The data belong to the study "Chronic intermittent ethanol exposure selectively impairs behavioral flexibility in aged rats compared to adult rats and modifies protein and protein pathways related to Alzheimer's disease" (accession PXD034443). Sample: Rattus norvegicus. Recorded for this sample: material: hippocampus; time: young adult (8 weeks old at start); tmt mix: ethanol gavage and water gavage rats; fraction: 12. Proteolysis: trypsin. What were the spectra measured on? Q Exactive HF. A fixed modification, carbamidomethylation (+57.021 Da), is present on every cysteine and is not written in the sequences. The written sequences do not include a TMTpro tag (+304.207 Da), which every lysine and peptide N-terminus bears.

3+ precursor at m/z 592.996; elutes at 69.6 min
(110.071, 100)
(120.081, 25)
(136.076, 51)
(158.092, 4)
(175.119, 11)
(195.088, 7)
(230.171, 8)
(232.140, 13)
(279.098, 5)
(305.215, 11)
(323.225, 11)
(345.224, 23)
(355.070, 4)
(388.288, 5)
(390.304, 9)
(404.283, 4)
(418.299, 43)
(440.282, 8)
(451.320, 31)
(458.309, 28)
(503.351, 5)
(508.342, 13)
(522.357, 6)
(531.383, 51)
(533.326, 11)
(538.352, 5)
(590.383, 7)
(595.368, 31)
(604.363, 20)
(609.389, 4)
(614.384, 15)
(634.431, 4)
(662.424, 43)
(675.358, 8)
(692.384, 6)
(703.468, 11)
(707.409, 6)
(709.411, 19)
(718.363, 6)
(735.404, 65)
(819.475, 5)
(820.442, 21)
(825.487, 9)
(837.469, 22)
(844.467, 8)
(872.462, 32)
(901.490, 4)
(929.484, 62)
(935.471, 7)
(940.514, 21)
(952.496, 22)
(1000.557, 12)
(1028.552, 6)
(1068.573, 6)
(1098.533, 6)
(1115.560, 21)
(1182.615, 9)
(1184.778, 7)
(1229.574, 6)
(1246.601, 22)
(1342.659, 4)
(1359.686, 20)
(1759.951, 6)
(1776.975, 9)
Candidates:
1. IIMYDQNHLLGR	firm, 99%
Molecular formula: C73[13C]7H130N20[15N]2O21S | Calculated monoisotopic mass: 1775.9677 Da | Matched intensity: 61% | Bond coverage: 11 of 11 | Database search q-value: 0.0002 | Precursor neutral mass: 1775.966 Da | Residues the ladder does not order: none
Peaks accounted for:
175.119  y1+
232.140  y2+
345.224  y3+
458.309  y4+
595.368  y5+
709.411  y6+
837.469  y7+
952.496  y8+
1115.560  y9+
1246.601  y10+
1359.686  y11+
418.299  b1+
531.383  b2+
662.424  b3+
825.487  b4+
940.514  b5+
1068.573  b6+
1182.615  b7+
158.092  y1-NH3+
692.384  y6-NH3+
820.442  y7-NH3+
935.471  y8-NH3+
1098.533  y9-NH3+
1229.574  y10-NH3+
1342.659  y11-NH3+
390.304  a1+
634.431  a3+
1776.975  precursor+
279.098  internal-YD
110.071  Imm-H
136.076  Imm-Y
305.215  cleaved tag